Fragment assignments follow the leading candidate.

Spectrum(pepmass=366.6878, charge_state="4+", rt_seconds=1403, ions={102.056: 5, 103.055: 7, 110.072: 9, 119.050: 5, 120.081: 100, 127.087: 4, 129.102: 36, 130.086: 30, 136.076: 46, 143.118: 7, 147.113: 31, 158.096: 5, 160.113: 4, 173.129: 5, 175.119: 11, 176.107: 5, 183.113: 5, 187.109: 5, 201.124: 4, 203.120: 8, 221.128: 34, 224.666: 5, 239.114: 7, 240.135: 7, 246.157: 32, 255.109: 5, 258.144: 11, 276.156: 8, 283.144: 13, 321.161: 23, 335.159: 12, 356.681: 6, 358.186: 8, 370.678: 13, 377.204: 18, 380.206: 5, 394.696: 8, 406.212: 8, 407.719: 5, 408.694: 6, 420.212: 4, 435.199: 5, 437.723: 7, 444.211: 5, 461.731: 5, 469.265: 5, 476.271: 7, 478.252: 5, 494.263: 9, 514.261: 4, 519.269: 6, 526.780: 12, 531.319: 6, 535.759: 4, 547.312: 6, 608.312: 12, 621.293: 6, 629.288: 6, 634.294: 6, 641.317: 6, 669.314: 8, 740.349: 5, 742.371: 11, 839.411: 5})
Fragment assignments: 147.11 (y1+ +K), 276.16 (y2+ +E), 377.20 (y3+ +T), 476.27 (y4+ +V), 547.31 (y5+ +A), 469.27 (y8++ +RPH), 526.78 (y9++ +D), 608.31 (y10++ +Y), 129.10 (y1-H2O+), 130.09 (y1-NH3+), 258.14 (y2-H2O+), 535.76 (b9-NH3++), 221.13 (a2+), 173.13 (int VT-CO), 183.11 (int VT-H2O), 201.12 (int VT), 435.20 (int YDR), 102.06 (immonium E), 110.07 (immonium H), 120.08 (immonium F), 136.08 (immonium Y)
Best match: TFYDRPHAVTEK
Probability: 99%
Mods: none
Molecular formula: C66H98N18O20
Calculated mass: 1462.7205 Da
Matched intensity: 54%
Protein: YbjN domain-containing protein (OGH68_19580, A0ABY6I9Q7)
Position in protein: 79-90
Species: Streptomyces peucetius
Observed mass: 1462.722 Da
Stretches of unproven order: T1-F2, R5-H7

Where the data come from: Species: Streptomyces peucetius subsp. caesius. For digestion, trypsin was used. These are HCD spectra acquired on Q Exactive HF.